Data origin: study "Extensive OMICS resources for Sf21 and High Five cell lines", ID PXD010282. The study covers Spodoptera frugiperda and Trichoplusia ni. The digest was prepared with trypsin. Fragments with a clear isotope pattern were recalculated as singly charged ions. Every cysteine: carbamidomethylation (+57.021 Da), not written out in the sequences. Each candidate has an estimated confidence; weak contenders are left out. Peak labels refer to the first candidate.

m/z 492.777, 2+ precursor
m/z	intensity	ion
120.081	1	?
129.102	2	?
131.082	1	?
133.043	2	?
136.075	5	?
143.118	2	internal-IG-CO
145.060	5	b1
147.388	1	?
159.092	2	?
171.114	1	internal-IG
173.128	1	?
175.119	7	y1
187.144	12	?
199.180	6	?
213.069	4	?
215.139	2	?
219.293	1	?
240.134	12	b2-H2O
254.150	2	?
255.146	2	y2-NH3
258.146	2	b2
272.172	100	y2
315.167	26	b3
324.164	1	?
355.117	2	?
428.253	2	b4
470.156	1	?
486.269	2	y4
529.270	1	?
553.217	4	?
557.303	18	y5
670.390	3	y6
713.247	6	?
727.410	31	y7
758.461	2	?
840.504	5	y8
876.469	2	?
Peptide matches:
- [+43.0058]-TIGIAVDPR: 90%
Chemical formula: C42H73N13O14
Monoisotopic mass: 983.5400 Da
Cleavages seen: 7 of 8
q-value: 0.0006
Measured neutral mass: 983.539 Da